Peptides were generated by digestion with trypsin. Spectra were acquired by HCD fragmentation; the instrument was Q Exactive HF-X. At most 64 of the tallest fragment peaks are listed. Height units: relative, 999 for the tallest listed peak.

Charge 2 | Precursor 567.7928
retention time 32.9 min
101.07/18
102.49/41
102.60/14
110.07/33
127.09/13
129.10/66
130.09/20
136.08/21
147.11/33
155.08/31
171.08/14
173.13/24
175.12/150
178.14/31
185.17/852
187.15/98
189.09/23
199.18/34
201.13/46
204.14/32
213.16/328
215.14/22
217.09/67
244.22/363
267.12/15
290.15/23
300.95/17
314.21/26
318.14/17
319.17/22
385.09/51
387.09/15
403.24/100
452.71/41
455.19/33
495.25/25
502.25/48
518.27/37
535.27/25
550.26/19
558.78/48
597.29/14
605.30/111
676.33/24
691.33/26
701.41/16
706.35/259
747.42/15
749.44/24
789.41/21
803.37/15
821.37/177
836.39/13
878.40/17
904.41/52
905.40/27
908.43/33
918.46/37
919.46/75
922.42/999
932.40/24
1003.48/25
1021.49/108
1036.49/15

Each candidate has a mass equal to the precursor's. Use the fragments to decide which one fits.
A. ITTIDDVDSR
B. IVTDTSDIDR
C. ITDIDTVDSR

Answer: B, IVTDTSDIDR.

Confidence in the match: confident, 99%
Marked peaks: 171.08 int TS-H2O, 173.13 int VT-CO, 175.12 y1, 185.17 a2, 189.09 int TS, 201.13 int VT, 213.16 b2, 217.09 int TD, 290.15 y2, 314.21 b3, 403.24 y3, 452.71 y8-H2O^2+, 502.25 y9-H2O^2+, 518.27 y4, 558.78 prec-H2O^2+, 605.30 y5, 706.35 y6, 803.37 y7-H2O, 821.37 y7, 904.41 y8-H2O, 905.40 y8-NH3, 922.42 y8, 1003.48 y9-H2O, 1021.49 y9